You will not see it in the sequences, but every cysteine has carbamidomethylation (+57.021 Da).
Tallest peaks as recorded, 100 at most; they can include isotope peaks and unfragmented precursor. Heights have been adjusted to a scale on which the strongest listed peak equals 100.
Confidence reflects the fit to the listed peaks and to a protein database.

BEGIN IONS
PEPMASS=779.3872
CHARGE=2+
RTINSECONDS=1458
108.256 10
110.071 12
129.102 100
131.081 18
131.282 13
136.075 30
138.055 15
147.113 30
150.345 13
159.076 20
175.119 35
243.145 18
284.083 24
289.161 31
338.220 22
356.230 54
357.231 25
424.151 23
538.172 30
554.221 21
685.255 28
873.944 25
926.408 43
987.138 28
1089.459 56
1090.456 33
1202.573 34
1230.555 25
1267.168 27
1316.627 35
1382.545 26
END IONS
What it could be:
* GGKLLYSTGGYGDGGR (confidence 90%)
Calculated monoisotopic mass: 1556.7583 Da; Precursor mass error: +1.0 ppm; Intensity explained: 38%; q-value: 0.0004; Protein match: Lysozyme g (RRG08_042267, A0AAE1E051); Location: 127-142; Organism: Elysia crispata; Measured neutral mass: 1556.760 Da
Peak identities: 136.08 [immonium Y]; 175.12 [y1]; 243.15 [b3]; 289.16 [y3]; 338.22 [b4-18]; 356.23 [b4]; 357.23 [b4+i]; 926.41 [y10]; 1089.46 [y11]; 1090.46 [y11+i]

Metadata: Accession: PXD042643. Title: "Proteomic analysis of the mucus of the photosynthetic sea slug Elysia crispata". Species of origin: Elysia crispata. enzyme=trypsin. The fragmentation method was HCD, and the measurements were made on Q Exactive.